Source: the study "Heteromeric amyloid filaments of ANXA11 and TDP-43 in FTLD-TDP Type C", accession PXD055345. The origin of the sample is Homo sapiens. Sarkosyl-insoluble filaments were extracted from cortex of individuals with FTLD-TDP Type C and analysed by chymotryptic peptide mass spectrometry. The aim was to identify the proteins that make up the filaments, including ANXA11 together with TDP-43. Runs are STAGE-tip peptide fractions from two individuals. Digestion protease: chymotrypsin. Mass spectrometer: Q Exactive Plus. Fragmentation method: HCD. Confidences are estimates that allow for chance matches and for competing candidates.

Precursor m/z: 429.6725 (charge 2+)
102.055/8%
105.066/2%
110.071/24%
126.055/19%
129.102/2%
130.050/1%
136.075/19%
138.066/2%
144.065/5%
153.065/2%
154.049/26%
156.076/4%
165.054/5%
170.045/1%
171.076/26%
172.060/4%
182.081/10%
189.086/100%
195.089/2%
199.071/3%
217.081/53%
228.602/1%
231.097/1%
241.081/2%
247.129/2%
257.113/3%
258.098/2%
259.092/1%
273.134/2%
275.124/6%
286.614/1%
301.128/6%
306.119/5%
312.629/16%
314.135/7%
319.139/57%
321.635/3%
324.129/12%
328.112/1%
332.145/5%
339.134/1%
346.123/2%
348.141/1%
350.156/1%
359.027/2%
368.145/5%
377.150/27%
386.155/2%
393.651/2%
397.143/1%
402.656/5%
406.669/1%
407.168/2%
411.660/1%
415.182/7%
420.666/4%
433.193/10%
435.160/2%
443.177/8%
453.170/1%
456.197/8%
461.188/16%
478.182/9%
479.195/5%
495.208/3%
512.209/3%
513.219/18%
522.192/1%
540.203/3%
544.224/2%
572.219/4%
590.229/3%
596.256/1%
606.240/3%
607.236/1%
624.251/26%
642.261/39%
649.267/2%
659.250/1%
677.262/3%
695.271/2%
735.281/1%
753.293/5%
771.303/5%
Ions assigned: 182.081 (y1) | 319.139 (y2) | 456.197 (y3) | 513.219 (y4) | 257.113 (y4 2+) | 642.261 (y5) | 321.635 (y5 2+) | 771.303 (y6) | 386.155 (y6 2+) | 217.081 (b2) | 346.123 (b3) | 540.203 (b5) | 677.262 (b6) | 339.134 (b6 2+) | 301.128 (y2-H2O) | 495.208 (y4-H2O) | 624.251 (y5-H2O) | 312.629 (y5-H2O 2+) | 753.293 (y6-H2O) | 377.150 (y6-H2O 2+) | 199.071 (b2-H2O) | 328.112 (b3-H2O) | 522.192 (b5-H2O) | 659.250 (b6-H2O) | 189.086 (a2) | 512.209 (a5) | 649.267 (a6) | 420.666 (p-H2O 2+) | 195.089 (GH internal) | 231.097 (EE-CO internal) | 241.081 (EE-H2O internal) | 247.129 (HH-CO internal) | 259.092 (EE internal) | 275.124 (HH internal) | 306.119 (EGH-H2O internal) | 324.129 (EGH internal) | 332.145 (GHH internal) | 453.170 (EEGH internal) | 461.188 (EGHH internal) | 102.055 (E immonium) | 110.071 (H immonium) | 136.075 (Y immonium)
Peptide call: SEEGHHY [99%]
Chemical formula: C36H47N11O14 | Monoisotopic mass: 857.3304 Da | Share of listed intensity explained: 73% | Backbone bonds with an ion: 6 of 6 | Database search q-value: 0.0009 | Organism: Homo sapiens | Neutral mass: 857.330 Da | Termini: one end was not made by the enzyme | Order not fixed by the main ion series: none